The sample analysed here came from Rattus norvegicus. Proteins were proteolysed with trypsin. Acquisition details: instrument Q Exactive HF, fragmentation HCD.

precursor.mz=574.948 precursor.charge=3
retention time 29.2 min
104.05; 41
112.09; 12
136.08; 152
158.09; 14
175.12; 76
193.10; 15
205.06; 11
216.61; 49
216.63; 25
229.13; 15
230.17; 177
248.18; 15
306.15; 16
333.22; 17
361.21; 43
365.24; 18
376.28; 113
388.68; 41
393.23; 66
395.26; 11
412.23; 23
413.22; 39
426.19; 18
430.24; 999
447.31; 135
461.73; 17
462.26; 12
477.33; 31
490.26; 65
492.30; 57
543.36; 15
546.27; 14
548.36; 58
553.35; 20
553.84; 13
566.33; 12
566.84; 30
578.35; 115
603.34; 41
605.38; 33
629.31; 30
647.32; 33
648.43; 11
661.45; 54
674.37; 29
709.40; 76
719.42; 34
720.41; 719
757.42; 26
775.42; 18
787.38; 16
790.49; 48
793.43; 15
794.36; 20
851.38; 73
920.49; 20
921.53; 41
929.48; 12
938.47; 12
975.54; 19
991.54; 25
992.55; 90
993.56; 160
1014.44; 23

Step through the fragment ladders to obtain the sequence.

The 3+ precursor at m/z 574.948 corresponds to a neutral mass of 1721.822 Da.

y ladder (C-terminus first), start = water + proton (19.018):
y1 376.28: +357.26 = K(+229.16)
y2 447.31: +71.03 = A
y3 578.35: +131.04 = M
y4 709.40: +131.05 = M
y6 929.48: +220.08 = a gap consistent with G + Y
MH+ - last y ion: 793.35 = residues not identified by this step

b fragments, read from the N-terminus, starting with one proton (1.007):
b? 546.27: +545.26 = residues not identified by this step
b? 647.32: +101.05 = T
b? 794.36: +147.04 = M(+15.99)
b? 851.38: +57.02 = G
b? 1014.44: +163.06 = Y

Combined: {545.26}TM[+15.9949]GYMMAK[+229.1629]. These steps give only the mass of each gap.

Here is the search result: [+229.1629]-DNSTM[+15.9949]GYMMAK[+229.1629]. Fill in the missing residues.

[+229.1629]-DNS weighs 545.265, for the gap of 545.26.
The peptide's calculated mass is 1721.819 Da.

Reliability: firm
Labelled peaks:
mz,ion
376.28,y1
447.31,y2
578.35,y3
709.40,y4
929.48,y6
546.27,b3
647.32,b4
794.36,b5
851.38,b6
1014.44,b7
629.31,b4-H2O
787.38,b6-CH4SO
104.05,M immonium
136.08,Y immonium
230.17,tag ion